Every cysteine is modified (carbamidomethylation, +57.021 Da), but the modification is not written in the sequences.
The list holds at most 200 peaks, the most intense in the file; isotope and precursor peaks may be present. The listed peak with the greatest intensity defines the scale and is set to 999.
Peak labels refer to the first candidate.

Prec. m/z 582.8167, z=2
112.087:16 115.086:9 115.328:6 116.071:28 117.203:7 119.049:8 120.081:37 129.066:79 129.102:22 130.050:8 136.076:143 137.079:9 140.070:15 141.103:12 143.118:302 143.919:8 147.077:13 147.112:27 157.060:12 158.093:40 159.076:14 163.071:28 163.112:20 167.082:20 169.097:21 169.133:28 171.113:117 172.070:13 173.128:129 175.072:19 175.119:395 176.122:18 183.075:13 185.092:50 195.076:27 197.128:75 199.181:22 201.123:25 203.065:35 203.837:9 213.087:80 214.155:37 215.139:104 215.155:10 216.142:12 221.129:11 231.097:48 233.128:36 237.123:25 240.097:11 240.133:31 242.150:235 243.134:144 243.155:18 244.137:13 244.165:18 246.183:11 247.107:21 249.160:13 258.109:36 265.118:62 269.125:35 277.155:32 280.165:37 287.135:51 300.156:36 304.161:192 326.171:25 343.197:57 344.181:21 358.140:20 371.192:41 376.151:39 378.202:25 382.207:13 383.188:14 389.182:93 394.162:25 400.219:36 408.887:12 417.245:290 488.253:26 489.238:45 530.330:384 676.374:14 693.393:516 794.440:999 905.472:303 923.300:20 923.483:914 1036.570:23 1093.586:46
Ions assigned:
| m/z | ion |
|---|---|
| 175.119 | y1+ |
| 304.161 | y2+ |
| 417.245 | y3+ |
| 530.330 | y4+ |
| 693.393 | y5+ |
| 794.440 | y6+ |
| 923.483 | y7+ |
| 1036.570 | y8+ |
| 1093.586 | y9+ |
| 129.066 | b2+ |
| 242.150 | b3+ |
| 371.192 | b4+ |
| 158.093 | y1-NH3+ |
| 287.135 | y2-NH3+ |
| 400.219 | y3-NH3+ |
| 905.472 | y7-H2O+ |
| 214.155 | a3+ |
| 343.197 | a4+ |
| 143.118 | int(GI-CO) |
| 171.113 | int(GI) |
| 213.087 | int(ET-H2O) |
| 215.139 | int(IE-CO) |
| 231.097 | int(ET) |
| 237.123 | int(TY-CO) |
| 243.134 | int(IE) |
| 247.107 | int(TY-H2O) |
| 249.160 | int(YL-CO) |
| 265.118 | int(TY) |
| 277.155 | int(YL) |
| 300.156 | int(GIE) |
| 326.171 | int(IET-H2O) |
| 344.181 | int(IET) |
| 376.151 | int(ETY-H2O) |
| 378.202 | int(TYL) |
| 394.162 | int(ETY) |
| 112.087 | R-NH3 immonium |
| 136.076 | Y immonium |
| 137.079 | Y immonium M+1 |
| 176.122 | y1+ M+1 |
| 216.142 | int(IE-CO) M+1 |
| 243.155 | b3+ M+1 |
| 244.137 | int(IE) M+1 |
Hits:
#1 AGIETYLIER 99%
Modifications: none; Calculated mass: 1163.6186 Da; Precursor error: +0.2 ppm; Matched intensity: 83%; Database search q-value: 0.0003; Protein's organism: Synechococcus elongatus; Measured neutral mass: 1163.619 Da; Residues whose order the peaks leave open: none

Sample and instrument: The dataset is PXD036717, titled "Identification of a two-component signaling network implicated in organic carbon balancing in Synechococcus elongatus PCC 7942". Sample organism: Synechococcus elongatus PCC 7942 = FACHB-805. The sample: strain: PCC 7942; material: cells; genotype: sucrose export strain (CscB-SPS); extract: streptavidin-enriched biotinylated proteins; comparison: RpaA-APEX2 bait versus parent strain without fusion. Proteolysis: trypsin. Which instrument? Q Exactive. Where isotope peaks gave a fragment's charge, it was converted to its singly charged m/z.